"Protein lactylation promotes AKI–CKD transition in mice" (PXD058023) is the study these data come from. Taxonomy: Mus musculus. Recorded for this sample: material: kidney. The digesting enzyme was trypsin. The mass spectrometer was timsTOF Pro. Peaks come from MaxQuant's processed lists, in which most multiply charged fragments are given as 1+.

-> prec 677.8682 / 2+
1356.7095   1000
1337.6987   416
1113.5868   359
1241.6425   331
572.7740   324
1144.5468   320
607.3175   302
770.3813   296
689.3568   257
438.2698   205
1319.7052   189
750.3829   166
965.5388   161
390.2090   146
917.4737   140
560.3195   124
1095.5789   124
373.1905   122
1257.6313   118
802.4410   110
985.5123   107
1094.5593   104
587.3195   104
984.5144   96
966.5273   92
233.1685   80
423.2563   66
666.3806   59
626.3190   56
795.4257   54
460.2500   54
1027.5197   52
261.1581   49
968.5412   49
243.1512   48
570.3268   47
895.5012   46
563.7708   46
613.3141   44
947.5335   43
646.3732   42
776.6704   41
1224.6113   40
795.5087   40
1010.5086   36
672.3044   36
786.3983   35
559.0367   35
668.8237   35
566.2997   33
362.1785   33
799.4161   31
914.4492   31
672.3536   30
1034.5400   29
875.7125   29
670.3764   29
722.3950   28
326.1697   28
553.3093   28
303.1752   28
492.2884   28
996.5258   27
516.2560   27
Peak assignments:
y3: 423.2563
y7: 965.5388
y8: 1094.5593
y9: 1241.6425
b2: 261.1581
b3: 390.2090
y7-H2O: 947.5335
y9-NH3: 1224.6113
b2-H2O: 243.1512
b7-H2O: 914.4492
a2: 233.1685
Possible peptides:
#1 LFEAQEK[+86.0368]LYK: 30%